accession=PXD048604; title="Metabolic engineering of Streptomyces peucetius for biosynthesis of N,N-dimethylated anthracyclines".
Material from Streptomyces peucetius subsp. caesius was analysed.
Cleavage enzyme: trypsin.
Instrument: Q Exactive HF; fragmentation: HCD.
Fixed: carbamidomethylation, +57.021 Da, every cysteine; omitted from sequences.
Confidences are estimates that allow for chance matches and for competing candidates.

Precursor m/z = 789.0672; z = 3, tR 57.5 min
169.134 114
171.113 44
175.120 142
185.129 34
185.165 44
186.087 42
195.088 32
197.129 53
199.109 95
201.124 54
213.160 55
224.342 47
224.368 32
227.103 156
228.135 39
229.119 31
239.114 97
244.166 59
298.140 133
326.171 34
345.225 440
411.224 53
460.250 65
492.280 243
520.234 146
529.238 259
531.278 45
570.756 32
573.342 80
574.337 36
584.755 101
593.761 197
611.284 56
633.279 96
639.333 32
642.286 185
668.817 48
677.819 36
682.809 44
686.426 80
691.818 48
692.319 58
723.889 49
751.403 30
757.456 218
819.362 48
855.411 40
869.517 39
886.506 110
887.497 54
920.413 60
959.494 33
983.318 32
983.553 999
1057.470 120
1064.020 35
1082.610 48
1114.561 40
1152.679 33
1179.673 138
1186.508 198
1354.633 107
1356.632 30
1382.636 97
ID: HTSREPFSDEPVPEALLDGLR [very high, 99%]
Modifications: none
Elemental formula: C103H161N29O35
Monoisotopic mass: 2364.1710 Da
Precursor error: +3.7 ppm
Observed mass: 2364.180 Da
Identified fragments:
169.134,int(PV-CO)
171.113,int(GL)
175.120,y1
185.129,int(AL)
197.129,int(PV)
199.109,int(EP-CO)
201.124,int(LD-CO)
227.103,int(EP)
229.119,int(LD)
239.114,b2
298.140,int(PEA)
326.171,int(EPV)
345.225,y3
411.224,int(PEAL)
460.250,y4
492.280,y9++
520.234,b9-H2O++
529.238,b9++
573.342,y5
584.755,b10-H2O++
593.761,b10++
611.284,b5
633.279,b11-H2O++
639.333,int(PEALLD)
642.286,b11++
682.809,b12-H2O++
686.426,y6
691.818,b12++
692.319,b12++ 13C
757.456,y7
855.411,b7
886.506,y8
983.553,y9
1057.470,b9
1082.610,y10
1114.561,y20++
1179.673,y11
1186.508,b10
1354.633,a12
1382.636,b12